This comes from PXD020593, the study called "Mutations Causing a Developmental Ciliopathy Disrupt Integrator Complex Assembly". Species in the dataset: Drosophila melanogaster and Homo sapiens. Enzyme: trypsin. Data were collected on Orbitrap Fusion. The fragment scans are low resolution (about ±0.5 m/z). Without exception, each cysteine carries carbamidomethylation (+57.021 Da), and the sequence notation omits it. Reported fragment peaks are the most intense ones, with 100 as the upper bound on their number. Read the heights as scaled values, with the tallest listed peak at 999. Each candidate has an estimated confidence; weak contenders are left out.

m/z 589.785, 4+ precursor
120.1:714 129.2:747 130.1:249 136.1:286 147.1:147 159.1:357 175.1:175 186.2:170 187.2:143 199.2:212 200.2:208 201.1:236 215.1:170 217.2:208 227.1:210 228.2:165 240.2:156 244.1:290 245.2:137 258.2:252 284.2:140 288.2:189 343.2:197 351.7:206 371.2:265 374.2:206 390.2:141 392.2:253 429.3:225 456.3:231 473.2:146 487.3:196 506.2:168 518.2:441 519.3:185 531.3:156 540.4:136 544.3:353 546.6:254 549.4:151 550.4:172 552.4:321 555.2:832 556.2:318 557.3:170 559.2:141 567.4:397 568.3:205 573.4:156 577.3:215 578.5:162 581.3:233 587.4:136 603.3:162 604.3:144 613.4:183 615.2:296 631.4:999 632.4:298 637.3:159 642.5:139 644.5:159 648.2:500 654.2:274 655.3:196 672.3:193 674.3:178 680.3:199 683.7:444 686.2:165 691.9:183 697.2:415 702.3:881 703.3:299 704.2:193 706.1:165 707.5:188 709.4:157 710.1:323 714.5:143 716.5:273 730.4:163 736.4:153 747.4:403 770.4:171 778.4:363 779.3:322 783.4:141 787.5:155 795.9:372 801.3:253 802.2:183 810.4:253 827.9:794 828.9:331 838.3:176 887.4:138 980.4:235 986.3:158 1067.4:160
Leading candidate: KELFIAPEGM(ox)HTGQFVYCGR
Conf.: 99%
Modified residues: oxidation on M10; Monoisotopic mass: 2355.1140 Da; Matched intensity: 37%; Precursor neutral mass: 2355.111 Da
Labelled peaks: 175.1: y1 +R; 392.2: y3 +CG; 555.2: y4 +Y; 654.2: y5 +V; 801.3: y6 +F; 986.3: y8 +GQ; 544.3: y9++ +T; 827.9: y14++; 552.4: y14+++; 258.2: b2 +KE; 371.2: b3 +L; 186.2: b3++; 518.2: b4 +F; 631.4: b5 +I; 702.3: b6 +A; 351.7: b6++; 714.5: b13++; 778.4: b14++ +Q; 343.2: a3; 686.2: b12++ or y11++; 120.1: Imm-F; 136.1: Imm-Y; 519.3: b4 13C; 556.2: y4 13C; 632.4: b5 13C; 703.3: b6 13C